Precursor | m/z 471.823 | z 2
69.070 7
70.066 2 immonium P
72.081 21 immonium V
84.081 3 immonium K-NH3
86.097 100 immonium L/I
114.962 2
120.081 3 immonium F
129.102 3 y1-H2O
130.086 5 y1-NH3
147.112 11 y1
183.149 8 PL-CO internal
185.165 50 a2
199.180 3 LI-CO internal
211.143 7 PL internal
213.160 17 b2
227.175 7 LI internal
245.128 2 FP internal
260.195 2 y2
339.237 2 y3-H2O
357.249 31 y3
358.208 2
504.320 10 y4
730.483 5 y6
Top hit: IVLIFPLK - high, 99%
Modifications: none
Formula: C49H83N9O9
Monoisotopic mass: 941.6314 Da
Explained intensity: 97%
Bonds covered: 5 of 7
Neutral mass: 941.631 Da
Residues whose order the peaks leave open: I1-V2

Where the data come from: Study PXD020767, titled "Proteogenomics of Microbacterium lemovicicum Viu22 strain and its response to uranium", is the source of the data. The sample was obtained from Microbacterium sp. LEw-1055. Experimental condition: strain: Viu22. Digestion protease: trypsin. The instrument used was Q Exactive HF.